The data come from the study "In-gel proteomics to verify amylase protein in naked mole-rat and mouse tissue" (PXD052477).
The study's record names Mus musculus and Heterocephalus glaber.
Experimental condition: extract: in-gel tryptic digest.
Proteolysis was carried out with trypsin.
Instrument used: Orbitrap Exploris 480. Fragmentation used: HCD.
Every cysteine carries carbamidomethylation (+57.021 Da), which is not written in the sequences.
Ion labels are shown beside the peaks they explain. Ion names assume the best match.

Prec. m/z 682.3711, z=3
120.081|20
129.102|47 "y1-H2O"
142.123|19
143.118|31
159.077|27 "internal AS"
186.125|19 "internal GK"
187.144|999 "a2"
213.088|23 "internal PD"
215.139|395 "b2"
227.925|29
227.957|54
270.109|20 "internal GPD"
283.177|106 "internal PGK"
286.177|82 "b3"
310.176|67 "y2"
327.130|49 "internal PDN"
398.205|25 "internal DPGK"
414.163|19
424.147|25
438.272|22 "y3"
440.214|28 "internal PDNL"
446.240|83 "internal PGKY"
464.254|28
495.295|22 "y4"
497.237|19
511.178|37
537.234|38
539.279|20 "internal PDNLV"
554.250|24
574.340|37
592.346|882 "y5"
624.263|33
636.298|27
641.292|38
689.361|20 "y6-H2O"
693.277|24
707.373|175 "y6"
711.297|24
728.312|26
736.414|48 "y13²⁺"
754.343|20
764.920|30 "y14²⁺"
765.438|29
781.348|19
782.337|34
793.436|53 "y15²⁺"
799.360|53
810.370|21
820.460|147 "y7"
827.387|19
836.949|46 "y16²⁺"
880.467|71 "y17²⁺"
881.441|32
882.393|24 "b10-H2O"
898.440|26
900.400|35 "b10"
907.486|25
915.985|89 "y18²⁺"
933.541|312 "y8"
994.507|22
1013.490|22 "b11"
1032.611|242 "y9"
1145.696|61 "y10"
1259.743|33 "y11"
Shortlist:
  TLASSGGPDNLVLLDPGKYK | 0.99
Mass error: +3.6 ppm
Intensity explained: 84%
Backbone bonds with an ion: 16 of 19
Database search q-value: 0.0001
From protein: Alpha-adducin (Add1, A0AAX6T3R2)
Location: 331-350
Observed mass: 2044.091 Da
Order not shown by the fragments: T1-L2, P8-D9, Y19-K20